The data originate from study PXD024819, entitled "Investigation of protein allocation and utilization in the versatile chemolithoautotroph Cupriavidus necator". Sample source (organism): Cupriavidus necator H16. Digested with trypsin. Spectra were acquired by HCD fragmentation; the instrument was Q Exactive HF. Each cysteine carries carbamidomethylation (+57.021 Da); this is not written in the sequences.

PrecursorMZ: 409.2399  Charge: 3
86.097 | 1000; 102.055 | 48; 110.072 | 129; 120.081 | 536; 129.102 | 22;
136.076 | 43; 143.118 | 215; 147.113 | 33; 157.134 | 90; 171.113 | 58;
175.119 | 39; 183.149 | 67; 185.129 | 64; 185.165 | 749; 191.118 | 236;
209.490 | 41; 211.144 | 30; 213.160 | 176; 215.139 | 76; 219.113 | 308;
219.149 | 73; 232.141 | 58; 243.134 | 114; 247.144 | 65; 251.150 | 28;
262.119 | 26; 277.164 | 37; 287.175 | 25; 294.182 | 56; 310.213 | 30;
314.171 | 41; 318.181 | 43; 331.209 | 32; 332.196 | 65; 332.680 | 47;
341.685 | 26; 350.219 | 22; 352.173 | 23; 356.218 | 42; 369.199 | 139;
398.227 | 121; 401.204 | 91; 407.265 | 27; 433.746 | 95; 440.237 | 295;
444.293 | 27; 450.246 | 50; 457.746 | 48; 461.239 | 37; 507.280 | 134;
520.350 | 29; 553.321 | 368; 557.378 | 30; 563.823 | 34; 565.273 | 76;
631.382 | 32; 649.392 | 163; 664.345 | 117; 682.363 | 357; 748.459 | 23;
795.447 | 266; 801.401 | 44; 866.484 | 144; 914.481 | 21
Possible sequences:
1) LVFALELAHRG, 99%
Bond coverage: 8 of 10 | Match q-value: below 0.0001 | Source protein: Flagellar brake protein YcgR (ycgR, Q0JY46) | Precursor neutral mass: 1224.698 Da | Order not shown by the fragments: L1-V2, R10-G11
Identified fragments: 86.097 -> L/I immonium, 102.055 -> E immonium, 110.072 -> H immonium, 120.081 -> F immonium, 157.134 -> int AL-CO, 185.129 -> int AL, 185.165 -> a2, 191.118 -> int FA-CO, 213.160 -> b2, 215.139 -> int LE-CO, 219.113 -> int FA, 219.149 -> int VF-CO, 232.141 -> y2, 243.134 -> int LE, 247.144 -> int VF, 277.164 -> y5(2+), 314.171 -> int ALE, 318.181 -> int VFA, 332.196 -> int FAL, 332.680 -> y6-H2O(2+), 341.685 -> y6(2+), 352.173 -> y3-NH3, 356.218 -> int LEL, 369.199 -> y3, 398.227 -> y7(2+), 433.746 -> y8(2+), 440.237 -> y4, 461.239 -> int FALE, 507.280 -> y9(2+), 553.321 -> y5, 682.363 -> y6, 795.447 -> y7, 866.484 -> y8